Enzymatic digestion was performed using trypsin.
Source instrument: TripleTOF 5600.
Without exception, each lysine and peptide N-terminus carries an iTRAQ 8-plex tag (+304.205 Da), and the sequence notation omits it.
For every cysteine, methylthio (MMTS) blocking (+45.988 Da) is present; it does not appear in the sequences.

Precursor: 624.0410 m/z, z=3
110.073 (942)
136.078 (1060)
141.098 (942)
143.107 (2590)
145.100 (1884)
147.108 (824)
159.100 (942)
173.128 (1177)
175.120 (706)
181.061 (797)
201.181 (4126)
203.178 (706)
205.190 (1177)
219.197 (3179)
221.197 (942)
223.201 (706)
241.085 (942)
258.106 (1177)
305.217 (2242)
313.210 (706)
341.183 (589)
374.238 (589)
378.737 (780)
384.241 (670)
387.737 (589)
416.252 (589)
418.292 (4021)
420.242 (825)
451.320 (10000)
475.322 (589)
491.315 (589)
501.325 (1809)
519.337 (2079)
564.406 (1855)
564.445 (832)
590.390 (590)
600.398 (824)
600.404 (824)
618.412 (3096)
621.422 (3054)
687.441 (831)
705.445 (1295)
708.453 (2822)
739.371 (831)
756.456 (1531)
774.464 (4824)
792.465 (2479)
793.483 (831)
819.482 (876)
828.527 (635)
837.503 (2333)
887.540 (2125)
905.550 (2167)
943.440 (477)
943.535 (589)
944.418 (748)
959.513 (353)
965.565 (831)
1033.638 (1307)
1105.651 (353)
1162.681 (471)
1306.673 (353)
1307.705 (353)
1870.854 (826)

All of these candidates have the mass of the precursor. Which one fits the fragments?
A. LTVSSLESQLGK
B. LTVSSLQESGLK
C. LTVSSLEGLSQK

Chosen: B (LTVSSLQESGLK). Ion types: b and y; matched: 9 for A, 14 for B and 8 for C.

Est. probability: 0.99
Ions assigned: 418.29 = b1, 451.32 = y1, 501.33 = b2-H2O, 519.34 = b2, 564.41 = y2, 600.40 = b3-H2O, 618.41 = b3, 621.42 = y3, 687.44 = b4-H2O, 705.45 = b4, 708.45 = y4, 774.46 = b5-H2O, 792.47 = b5, 819.48 = y5-H2O, 837.50 = y5, 887.54 = b6-H2O, 905.55 = b6, 965.57 = y6, 1033.64 = b7, 1162.68 = b8